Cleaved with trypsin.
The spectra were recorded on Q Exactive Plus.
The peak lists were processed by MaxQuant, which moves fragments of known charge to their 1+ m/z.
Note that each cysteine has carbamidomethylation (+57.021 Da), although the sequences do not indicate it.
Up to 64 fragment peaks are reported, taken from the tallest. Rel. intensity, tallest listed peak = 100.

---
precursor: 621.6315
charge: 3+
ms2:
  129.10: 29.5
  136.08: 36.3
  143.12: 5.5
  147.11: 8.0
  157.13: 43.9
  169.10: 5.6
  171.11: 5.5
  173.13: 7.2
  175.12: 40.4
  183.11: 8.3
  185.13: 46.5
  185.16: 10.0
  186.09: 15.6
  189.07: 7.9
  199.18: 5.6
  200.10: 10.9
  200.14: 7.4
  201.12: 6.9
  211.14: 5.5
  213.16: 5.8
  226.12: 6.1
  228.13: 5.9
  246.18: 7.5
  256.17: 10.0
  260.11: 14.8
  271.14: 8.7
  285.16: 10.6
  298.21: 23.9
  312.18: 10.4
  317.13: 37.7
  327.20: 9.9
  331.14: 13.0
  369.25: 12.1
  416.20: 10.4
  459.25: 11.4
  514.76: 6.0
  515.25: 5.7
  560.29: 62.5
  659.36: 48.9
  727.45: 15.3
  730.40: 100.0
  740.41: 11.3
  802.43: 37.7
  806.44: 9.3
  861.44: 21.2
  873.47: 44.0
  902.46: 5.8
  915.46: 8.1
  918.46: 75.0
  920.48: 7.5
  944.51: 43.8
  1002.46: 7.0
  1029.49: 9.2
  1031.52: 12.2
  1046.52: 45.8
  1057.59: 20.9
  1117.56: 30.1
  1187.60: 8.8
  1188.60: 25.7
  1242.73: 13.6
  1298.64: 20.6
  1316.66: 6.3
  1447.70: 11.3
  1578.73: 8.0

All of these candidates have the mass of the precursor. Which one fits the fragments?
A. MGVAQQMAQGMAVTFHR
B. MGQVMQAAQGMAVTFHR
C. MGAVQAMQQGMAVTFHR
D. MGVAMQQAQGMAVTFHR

Answer: B, MGQVMQAAQGMAVTFHR.

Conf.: confident, 99%
Peaks accounted for: 730.40 [y6]; 918.46 [y8]; 560.29 [y4]; 659.36 [y5]; 1046.52 [y9]; 175.12 [y1]; 317.13 [b3]; 1117.56 [y10]; 1188.60 [y11]; 861.44 [y7]; 1298.64 [y12-18]; 186.09 [int. GQ]; 260.11 [int. MQ]; 331.14 [int. MQA]; 459.25 [y3]; 1447.70 [y13]; 200.10 [int. QA]; 285.16 [int. GQV]; 416.20 [b4]; 312.18 [y2]; 1029.49 [y9-17]; 271.14 [int. QAA]; 183.11 [int. VT-18]; 189.07 [b2]; 200.14 [int. QV-28]; 173.13 [int. VT-28]; 1002.46 [b10]; 201.12 [int. VT]; 1316.66 [y12]; 514.76 [y9-18(2+)]; 228.13 [int. QV]; 515.25 [y9-17(2+)]; 143.12 [int. AV-28]; 171.11 [int. AV]